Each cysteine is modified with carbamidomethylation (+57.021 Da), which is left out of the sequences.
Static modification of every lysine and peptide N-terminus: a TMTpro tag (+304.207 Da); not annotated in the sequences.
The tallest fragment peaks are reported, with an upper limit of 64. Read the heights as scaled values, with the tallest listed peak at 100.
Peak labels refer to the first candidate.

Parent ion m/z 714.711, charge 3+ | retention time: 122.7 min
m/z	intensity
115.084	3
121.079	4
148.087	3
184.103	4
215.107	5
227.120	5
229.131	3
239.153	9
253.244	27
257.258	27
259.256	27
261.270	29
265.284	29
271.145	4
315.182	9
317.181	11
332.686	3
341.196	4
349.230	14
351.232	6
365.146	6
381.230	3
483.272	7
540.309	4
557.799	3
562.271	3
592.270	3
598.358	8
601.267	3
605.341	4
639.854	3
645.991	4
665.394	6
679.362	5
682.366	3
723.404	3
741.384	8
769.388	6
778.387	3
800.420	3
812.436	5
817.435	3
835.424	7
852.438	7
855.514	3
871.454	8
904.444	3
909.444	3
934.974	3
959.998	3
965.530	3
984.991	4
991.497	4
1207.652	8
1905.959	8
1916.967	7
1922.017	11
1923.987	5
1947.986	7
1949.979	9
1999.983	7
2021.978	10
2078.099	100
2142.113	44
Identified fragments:
- 605.341: y5
- 723.404: b3 +RFD
- 852.438: b4 +E
- 965.530: b5 +I
- 483.272: b5++
- 1207.652: b7 +LE
- 639.854: b8++ +A
- 769.388: b11++ +SDG
- 229.131: y2-NH3
- 598.358: y6-CH4SO
- 800.420: y8-CH4SO
- 871.454: y9-CH4SO
- 835.424: b4-NH3
- 1949.979: b15-H2O
- 2142.113: p
ID: RFDEILEASDGIM[Oxidation]VAR [0.90]
Modifications: oxidation on M13
Theoretical neutral mass: 2141.1111 Da
Explained intensity: 21%
Backbone bonds with an ion: 6 of 15
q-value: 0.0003
Measured neutral mass: 2141.111 Da
Residues the ladder does not order: R1-D3, L6-E7, S9-G11, I12-R16

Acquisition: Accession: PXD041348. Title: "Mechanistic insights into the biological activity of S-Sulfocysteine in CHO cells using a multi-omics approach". Sample source (organism): Cricetulus griseus. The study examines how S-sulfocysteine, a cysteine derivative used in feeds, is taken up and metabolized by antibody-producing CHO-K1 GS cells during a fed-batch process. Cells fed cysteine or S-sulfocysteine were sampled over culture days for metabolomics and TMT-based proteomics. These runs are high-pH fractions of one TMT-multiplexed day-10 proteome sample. The sample: run type: fraction series; strain: CHO-K1 GS; material: cells; extract: tryptic peptides, high pH reversed-phase fraction; fraction: fraction 3. Proteins were subjected to digestion with trypsin. MS used: timsTOF Pro.